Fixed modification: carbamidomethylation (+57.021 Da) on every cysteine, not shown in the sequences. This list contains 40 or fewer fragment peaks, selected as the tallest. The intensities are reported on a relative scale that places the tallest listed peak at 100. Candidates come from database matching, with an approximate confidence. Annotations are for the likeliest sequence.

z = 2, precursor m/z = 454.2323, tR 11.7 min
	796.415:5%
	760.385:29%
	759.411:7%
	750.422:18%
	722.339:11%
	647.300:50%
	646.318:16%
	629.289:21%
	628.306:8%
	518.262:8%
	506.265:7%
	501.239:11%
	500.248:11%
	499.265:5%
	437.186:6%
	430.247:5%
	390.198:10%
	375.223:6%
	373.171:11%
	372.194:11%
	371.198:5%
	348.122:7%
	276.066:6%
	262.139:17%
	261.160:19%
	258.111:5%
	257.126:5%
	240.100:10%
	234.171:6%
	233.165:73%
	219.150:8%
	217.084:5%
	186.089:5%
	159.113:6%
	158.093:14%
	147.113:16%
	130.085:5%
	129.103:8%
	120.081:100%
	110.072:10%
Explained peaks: {"147.11": "y1", "390.20": "y3", "261.16": "b2", "518.26": "b4", "647.30": "b5", "129.10": "y1-18", "130.09": "y1-17", "373.17": "y3-17", "372.19": "b3-17", "500.25": "b4-18", "501.24": "b4-17", "629.29": "b5-18", "233.17": "a2", "240.10": "internal QE-18", "258.11": "internal QE", "120.08": "Imm-F", "234.17": "a2 13C"}
Best candidate: LFQEENK
Confidence: 70%
Close rivals: FIENQEK (15%)
Different peptides fit this precursor.

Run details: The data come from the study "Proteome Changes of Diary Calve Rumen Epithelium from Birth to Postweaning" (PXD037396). Organism: Bos taurus. Sample conditions: strain: Holstein; material: rumen epithelium. Protein cleavage by trypsin. Instrument: Q Exactive HF (fragmentation by HCD).